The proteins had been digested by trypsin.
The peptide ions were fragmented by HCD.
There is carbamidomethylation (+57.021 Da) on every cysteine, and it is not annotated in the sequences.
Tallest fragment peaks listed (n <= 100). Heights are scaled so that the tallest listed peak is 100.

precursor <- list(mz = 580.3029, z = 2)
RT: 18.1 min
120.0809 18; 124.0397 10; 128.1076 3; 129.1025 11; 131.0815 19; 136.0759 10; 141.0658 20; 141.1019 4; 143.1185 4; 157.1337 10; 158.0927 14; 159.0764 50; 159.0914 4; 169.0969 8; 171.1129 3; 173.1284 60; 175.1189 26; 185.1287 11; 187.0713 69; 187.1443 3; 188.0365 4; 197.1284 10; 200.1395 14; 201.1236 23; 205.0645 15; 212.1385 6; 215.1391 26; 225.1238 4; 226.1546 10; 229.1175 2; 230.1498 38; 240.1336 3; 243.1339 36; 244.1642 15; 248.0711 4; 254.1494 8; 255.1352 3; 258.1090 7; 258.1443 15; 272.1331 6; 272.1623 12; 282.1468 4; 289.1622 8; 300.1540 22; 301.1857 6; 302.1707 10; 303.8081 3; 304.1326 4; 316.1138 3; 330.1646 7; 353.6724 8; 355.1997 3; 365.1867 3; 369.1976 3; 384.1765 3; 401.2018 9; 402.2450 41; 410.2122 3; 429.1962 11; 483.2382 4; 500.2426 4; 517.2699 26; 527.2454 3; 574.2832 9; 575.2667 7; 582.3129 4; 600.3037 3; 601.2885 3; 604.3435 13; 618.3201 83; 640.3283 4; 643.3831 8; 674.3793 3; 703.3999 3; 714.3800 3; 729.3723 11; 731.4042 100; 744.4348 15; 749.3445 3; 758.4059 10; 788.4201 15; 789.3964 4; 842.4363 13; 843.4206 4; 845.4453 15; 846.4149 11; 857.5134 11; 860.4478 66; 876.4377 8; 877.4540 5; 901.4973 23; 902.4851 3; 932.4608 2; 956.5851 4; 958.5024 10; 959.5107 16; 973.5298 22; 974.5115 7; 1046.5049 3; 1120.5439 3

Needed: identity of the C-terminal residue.
Arginine, written R.

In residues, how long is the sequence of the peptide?
The peptide has 10 residues.

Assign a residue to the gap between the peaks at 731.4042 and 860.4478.
That is a gap of 129.0436, so it matches glutamate (E) (residue mass 129.0426).

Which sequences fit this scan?
GELEITDINR, 99%

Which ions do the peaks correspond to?
175.1189 y1, 289.1622 y2, 402.2450 y3, 517.2699 y4, 618.3201 y5, 731.4042 y6, 860.4478 y7, 973.5298 y8, 187.0713 b2, 300.1540 b3, 429.1962 b4, 158.0927 y1-17, 272.1331 y2-17, 500.2426 y4-17, 600.3037 y5-18, 601.2885 y5-17, 714.3800 y6-17, 842.4363 y7-18, 843.4206 y7-17, 282.1468 b3-18, 159.0764 a2, 272.1623 a3, 401.2018 a4, 187.1443 IT-28 internal, 197.1284 IT-18 internal, 201.1236 DI-28 internal, 215.1391 IT internal, 225.1238 EL-18 internal, 229.1175 DI internal, 243.1339 EL internal, 330.1646 ITD internal

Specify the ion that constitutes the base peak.
You are looking at y6 at m/z 731.4042, which corresponds to the last 6 residues (ITDINR), charge 1+.

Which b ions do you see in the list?
b2, b3 and b4.

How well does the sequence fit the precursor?
The error is +2.7 ppm, given a calculated m/z of 580.3013.